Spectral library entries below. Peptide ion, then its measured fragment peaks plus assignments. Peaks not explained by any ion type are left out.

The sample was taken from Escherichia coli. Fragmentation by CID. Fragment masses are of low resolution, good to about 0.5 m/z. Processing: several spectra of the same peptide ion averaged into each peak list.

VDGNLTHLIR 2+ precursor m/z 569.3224
175.20 27 y_1
288.30 76 y_2
386.20 23 b_4
401.30 110 y_3
433.90 29 y_7^2
453.60 149 y_8-H2O^2
462.50 999 y_8^2
499.20 53 b_5
520.00 214 y_9^2
538.40 230 y_4
539.30 56 y_4 M+1
560.70 631 prec-H2O^2
639.50 387 y_5
640.50 119 y_5 M+1
737.60 36 b_7
752.60 141 y_6
753.50 41 y_6 M+1
850.50 75 b_8
851.40 37 b_8 M+1
866.50 23 y_7
923.70 65 y_8
963.50 87 b_9
964.50 36 b_9 M+1
Est. probability: 0.99

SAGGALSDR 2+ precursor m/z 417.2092
159.10 144 b_2
290.30 23 y_2
326.10 113 b_5-H2O
344.20 142 b_5
377.20 281 y_3
408.10 999 prec-H2O^2
457.40 139 b_6
490.30 348 y_4
491.20 71 y_4 M+1
561.30 160 y_5
618.30 43 y_6
619.20 17 y_6 M+1
675.20 653 y_7
Est. probability: 0.99

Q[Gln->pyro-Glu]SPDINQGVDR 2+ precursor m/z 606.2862
290.20 108 y_2
411.20 155 b_4
446.30 303 y_4
447.30 43 y_4 M+1
496.20 260 a_5
507.30 734 y_9^2
524.10 312 b_5
525.20 45 b_5 M+1
557.20 38 y_5-NH3
574.30 305 y_5
575.40 56 y_5 M+1
638.30 65 b_6
670.30 39 y_6-H2O
671.30 76 y_6-NH3
688.30 999 y_6
689.30 175 y_6 M+1
748.30 44 b_7-H2O
766.30 148 b_7
801.50 63 y_7
823.40 38 b_8
922.40 150 b_9
923.50 46 b_9 M+1
Est. probability: 0.99